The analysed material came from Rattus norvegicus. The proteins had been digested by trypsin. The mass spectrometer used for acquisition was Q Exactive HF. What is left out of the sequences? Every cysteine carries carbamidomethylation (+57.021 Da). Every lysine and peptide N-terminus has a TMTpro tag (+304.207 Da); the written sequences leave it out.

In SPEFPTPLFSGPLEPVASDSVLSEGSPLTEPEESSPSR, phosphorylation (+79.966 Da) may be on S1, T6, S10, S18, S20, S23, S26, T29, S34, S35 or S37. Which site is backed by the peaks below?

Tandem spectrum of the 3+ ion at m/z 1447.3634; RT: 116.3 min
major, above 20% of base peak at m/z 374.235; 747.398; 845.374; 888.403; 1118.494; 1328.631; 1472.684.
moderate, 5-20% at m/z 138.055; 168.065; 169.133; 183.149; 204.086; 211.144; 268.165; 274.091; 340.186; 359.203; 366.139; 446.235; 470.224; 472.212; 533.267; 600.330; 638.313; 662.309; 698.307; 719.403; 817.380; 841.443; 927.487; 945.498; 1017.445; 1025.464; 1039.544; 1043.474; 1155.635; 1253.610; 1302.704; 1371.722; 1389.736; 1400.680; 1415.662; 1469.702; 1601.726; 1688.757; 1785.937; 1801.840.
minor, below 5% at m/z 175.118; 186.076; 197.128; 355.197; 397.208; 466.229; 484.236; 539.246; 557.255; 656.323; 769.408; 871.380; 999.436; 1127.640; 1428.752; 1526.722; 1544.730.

S(ph)PEFPTPLFSGPLEPVASDSVLSEGSPLTEPEESSPSR, modified at S1. Ion evidence (b1+ at 472.212, b3+ at 698.307 and b4+ at 845.374) fits S1, not T6. The signal assigned to b3+ at 698.307, b4+ at 845.374 and b8+ at 1253.610 is compatible with S1 and not with S10. b3+ at 698.307, b4+ at 845.374 and b8+ at 1253.610 will fit S1 but will not fit S18.

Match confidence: almost certain
Peaks accounted for: 169.133 (int. PV-CO); 175.118 (y1+); 183.149 (int. PL-CO); 197.128 (int. PV); 211.144 (int. PL); 268.165 (int. GPL); 340.186 (int. PLE); 355.197 (int. SGPL); 359.203 (y3+); 397.208 (int. GPLE); 446.235 (y4+); 470.224 (int. PVASD); 472.212 (b1+); 533.267 (y5+); 557.255 (int. PVASDS); 600.330 (b3-H3PO4+); 662.309 (y6+); 698.307 (b3+); 747.398 (b4-H3PO4+); 817.380 (a4+); 845.374 (b4+); 871.380 (y8-NH3+); 888.403 (y8+); 945.498 (b6-H3PO4+); 999.436 (y9-H2O+); 1017.445 (y9+); 1025.464 (b6-H2O+); 1043.474 (b6+); 1118.494 (y10+); 1155.635 (b8-H3PO4+); 1253.610 (b8+); 1302.704 (b9-H3PO4+); 1328.631 (y12+); 1389.736 (b10-H3PO4+); 1400.680 (b9+); 1415.662 (y13+); 1469.702 (b10-H2O+); 1472.684 (y14+); 1526.722 (b11-H2O+); 1544.730 (b11+); 1601.726 (y15+); 1688.757 (y16+); 1785.937 (b14-H3PO4+); 1801.840 (y17+)